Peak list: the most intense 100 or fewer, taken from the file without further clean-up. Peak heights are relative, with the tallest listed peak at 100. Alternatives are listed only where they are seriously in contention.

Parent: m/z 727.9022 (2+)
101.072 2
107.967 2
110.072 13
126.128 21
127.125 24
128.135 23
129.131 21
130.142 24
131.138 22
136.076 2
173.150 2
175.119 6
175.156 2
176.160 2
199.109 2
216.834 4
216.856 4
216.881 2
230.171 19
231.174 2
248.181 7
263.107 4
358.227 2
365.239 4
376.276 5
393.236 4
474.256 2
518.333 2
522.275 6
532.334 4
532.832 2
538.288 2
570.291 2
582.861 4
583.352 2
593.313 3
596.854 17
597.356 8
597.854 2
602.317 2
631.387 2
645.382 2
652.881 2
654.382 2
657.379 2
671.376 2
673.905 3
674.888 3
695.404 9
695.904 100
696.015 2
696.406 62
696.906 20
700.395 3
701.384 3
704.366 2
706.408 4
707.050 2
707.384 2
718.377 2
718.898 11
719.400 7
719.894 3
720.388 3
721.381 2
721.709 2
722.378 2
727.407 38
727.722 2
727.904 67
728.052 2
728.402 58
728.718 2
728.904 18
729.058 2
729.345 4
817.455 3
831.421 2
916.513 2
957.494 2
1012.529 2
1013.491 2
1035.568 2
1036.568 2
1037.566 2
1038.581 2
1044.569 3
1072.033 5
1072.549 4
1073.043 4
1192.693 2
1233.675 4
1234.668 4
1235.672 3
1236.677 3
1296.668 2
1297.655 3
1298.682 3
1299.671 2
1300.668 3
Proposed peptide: (+229.16)-YEALK(+229.16)EPM(+15.99) [0.90]; alternatively (+229.16)-YEALK(+229.16)EP(+15.99)M [0.05]
The doubt is over which residue is modified.
Formula: C60[13C]8H109N11[15N]2O19S
Theoretical neutral mass: 1453.7892 Da
Cleavages seen: 7 of 7
Precursor neutral mass: 1453.790 Da
Residues the ladder does not order: none
Peaks accounted for (first sequence): 126.128 (reporter ion), 127.125 (reporter ion), 128.135 (reporter ion), 129.131 (reporter ion), 130.142 (reporter ion), 131.138 (reporter ion), 136.076 (immonium Y), 199.109 (y2-CH4SO), 230.171 (tag ion), 231.174 (tag ion isotope), 263.107 (y2), 365.239 (a1), 393.236 (b1), 522.275 (b2), 532.334 (b5 2+), 532.832 (b5 2+ isotope), 593.313 (b3), 596.854 (b6 2+), 597.356 (b6 2+ isotope), 597.854 (b6 2+ 2nd isotope), 645.382 (b7 2+), 695.904 (parent-CH4SO 2+), 696.406 (parent-CH4SO 2+ isotope), 696.906 (parent-CH4SO 2+ 2nd isotope), 706.408 (b4), 718.898 (parent-H2O 2+), 719.400 (parent-H2O 2+ isotope), 727.904 (parent 2+), 728.402 (parent 2+ isotope), 728.904 (parent 2+ 2nd isotope), 916.513 (y6-NH3), 1044.569 (y7-H2O), 1192.693 (b6)

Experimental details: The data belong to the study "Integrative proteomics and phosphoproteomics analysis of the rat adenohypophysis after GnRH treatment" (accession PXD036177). organism=Rattus norvegicus. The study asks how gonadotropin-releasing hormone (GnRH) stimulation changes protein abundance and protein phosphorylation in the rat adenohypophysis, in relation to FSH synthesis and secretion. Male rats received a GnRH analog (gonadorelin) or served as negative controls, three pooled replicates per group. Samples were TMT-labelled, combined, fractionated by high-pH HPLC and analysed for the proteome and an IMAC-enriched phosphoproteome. Sample conditions: material: adenohypophysis; multiplexed conditions: negative control and GnRH (gonadorelin) treated. Enzyme: trypsin. The peptide ions were fragmented by HCD; the mass spectrometer was Q Exactive HF.